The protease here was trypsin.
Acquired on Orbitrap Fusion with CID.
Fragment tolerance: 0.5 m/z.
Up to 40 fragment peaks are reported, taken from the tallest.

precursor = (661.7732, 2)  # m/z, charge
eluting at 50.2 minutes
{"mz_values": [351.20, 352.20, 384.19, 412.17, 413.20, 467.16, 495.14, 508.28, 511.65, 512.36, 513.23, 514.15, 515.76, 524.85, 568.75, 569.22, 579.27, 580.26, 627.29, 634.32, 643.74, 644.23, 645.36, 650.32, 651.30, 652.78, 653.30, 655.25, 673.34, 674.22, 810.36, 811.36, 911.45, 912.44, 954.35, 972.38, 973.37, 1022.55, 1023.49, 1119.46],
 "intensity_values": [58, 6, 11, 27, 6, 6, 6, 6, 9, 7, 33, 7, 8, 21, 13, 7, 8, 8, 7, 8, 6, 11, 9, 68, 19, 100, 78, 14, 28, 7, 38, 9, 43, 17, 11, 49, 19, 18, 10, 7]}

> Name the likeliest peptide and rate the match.
(pyro)-QYHTC(cam)PSDFGK
ID confidence: 0.99

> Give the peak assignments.
prec-H2O++ (652.78), y6+ (650.32), y3+ (351.20), b8+ (972.38), y8+ (911.45), y7+ (810.36), b4+ (513.23), b5+ (673.34), b3+ (412.17), y9++ (524.85), y6+ isotope (651.30), b8+ isotope (973.37), y8+ isotope (912.44), b5-H2O+ (655.25), a3+ (384.19), b8-H2O+ (954.35), y7+ isotope (811.36), y9-H2O++ (515.76), b5+ isotope (674.22), b4+ isotope (514.15), b9+ (1119.46), b3+ isotope (413.20), y3+ isotope (352.20), b4-H2O+ (495.14)

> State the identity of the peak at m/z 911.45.
The peak at m/z 911.45 comes from y8+, that is, the last 8 residues (TCPSDFGK), charge 1+.

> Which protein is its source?
ShKT domain-containing protein (AB1Y20_022806, A0AB34JET2), residues 66 to 76.

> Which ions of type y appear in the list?
y3, y6, y7, y8 and y9.

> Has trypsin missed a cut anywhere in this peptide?
No.